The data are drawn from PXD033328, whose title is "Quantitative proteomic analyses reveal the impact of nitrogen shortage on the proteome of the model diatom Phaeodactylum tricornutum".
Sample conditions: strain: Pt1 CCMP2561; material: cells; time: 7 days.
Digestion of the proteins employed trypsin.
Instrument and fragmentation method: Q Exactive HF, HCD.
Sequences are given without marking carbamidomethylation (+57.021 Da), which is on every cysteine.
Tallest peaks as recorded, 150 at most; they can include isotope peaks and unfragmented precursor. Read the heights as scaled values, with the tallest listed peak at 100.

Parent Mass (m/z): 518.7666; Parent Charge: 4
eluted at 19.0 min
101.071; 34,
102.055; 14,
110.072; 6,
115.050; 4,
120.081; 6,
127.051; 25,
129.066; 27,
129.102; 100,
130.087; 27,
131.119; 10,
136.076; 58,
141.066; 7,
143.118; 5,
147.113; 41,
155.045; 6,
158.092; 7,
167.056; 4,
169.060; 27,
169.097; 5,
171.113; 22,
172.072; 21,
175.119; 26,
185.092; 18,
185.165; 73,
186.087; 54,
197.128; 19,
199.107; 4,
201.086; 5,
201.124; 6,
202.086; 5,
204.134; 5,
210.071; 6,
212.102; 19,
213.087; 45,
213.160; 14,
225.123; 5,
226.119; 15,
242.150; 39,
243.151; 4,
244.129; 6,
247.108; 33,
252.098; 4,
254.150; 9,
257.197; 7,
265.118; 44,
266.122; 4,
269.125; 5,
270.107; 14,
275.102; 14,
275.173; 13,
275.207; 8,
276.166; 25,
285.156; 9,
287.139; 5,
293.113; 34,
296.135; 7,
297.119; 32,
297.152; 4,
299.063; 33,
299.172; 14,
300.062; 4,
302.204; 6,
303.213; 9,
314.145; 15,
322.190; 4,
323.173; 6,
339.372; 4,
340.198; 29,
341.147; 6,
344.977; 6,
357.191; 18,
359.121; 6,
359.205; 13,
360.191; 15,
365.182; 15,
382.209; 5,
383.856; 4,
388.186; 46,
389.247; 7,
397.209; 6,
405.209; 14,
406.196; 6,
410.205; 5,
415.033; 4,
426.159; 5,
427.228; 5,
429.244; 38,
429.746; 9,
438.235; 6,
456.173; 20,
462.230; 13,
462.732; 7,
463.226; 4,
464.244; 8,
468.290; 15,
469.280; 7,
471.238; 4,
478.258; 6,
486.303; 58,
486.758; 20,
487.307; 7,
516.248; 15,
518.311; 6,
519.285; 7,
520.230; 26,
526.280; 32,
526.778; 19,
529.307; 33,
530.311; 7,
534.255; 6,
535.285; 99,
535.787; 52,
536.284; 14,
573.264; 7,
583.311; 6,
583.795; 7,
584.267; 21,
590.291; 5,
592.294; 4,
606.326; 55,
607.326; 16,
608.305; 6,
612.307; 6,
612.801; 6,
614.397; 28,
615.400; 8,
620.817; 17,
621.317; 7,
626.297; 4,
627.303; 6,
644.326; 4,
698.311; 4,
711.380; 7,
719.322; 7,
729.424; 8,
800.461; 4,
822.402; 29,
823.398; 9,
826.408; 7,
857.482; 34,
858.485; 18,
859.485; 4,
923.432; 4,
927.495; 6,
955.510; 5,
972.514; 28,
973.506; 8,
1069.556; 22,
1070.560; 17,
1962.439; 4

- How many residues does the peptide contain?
  The peptide is 19 residues long.

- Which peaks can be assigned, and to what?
  Imm-Q at 101.071, a1 at 102.055, y1-H2O at 129.102, y1-NH3 at 130.087, Imm-Y at 136.076, y1 at 147.113, y2-H2O at 257.197, a2 at 265.118, a2 isotope at 266.122, int(GNP) at 269.125, int(PDG) at 270.107, b2-H2O at 275.102, y2 at 275.207, int(IGN) at 285.156, b2 at 293.113, int(LQG) at 299.172, int(QGQ) at 314.145, int(KPN) at 340.198, int(PDGA) at 341.147, y10³⁺ at 357.191, int(DGAD) at 359.121, int(IGNP) at 382.209, b3-H2O at 388.186, y3 at 389.247, int(YLQ) at 405.209, b3 at 406.196, int(LQGQ) at 427.228, y8²⁺ at 429.244, y8²⁺ isotope at 429.746, int(PDGAD) at 456.173, int(YLQG) at 462.230, y4-H2O at 468.290, y4-NH3 at 469.280, y4 at 486.303, y9²⁺ at 486.758, y4 isotope at 487.307, b4-H2O at 516.248, y10-H2O²⁺ at 526.280, y10-H2O²⁺ isotope at 526.778, b4 at 534.255, y10²⁺ at 535.285, y10²⁺ isotope at 535.787, y10²⁺ 2nd isotope at 536.284, b5-H2O at 573.264, y11-NH3²⁺ at 583.795, int(PDGADK) at 584.267, y12-NH3²⁺ at 612.307, y5 at 614.397, y5 isotope at 615.400, y12²⁺ at 620.817, y12²⁺ isotope at 621.317, y6 at 729.424, y7 at 800.461, y8 at 857.482, y8 isotope at 858.485, y8 2nd isotope at 859.485, y9 at 972.514, y10 at 1069.556, y10 isotope at 1070.560

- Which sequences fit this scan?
  EYLQGQIGNPDGADKPNKK
Conf.: 99%

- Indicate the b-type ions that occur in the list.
  b2, b3 and b4.

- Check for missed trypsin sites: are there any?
  1, namely after K18.

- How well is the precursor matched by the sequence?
  With a calculated m/z of 518.7656, the error comes to +1.9 ppm.

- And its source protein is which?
  fructose-bisphosphate aldolase (FbaC1, Q84XB5), residues 351 to 369 (not unique: other genes encoding it, 1).